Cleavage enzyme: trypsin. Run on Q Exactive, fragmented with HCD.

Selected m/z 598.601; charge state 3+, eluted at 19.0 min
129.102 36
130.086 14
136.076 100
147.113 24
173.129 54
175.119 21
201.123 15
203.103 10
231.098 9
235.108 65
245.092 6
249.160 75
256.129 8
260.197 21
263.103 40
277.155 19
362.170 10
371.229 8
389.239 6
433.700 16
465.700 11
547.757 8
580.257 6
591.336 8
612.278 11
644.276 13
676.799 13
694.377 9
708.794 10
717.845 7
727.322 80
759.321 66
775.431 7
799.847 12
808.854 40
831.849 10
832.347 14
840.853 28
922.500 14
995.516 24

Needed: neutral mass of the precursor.
1792.781 Da, where the mass equals 3 times (m/z − 1.00728).

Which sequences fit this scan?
{"IYTEEIDRYC(cam)M(ox)ER": "99%"}

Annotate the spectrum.
136.076 (Y immonium), 175.119 (y1), 249.160 (a2), 277.155 (b2), 433.700 (y6-64^2), 465.700 (y6^2), 612.278 (y9-64^2), 644.276 (y9^2), 676.799 (y10-64^2), 708.794 (y10^2), 727.322 (y11-64^2), 759.321 (y11^2), 808.854 (y12-64^2), 831.849 (y12-18^2), 832.347 (y12-17^2), 840.853 (y12^2)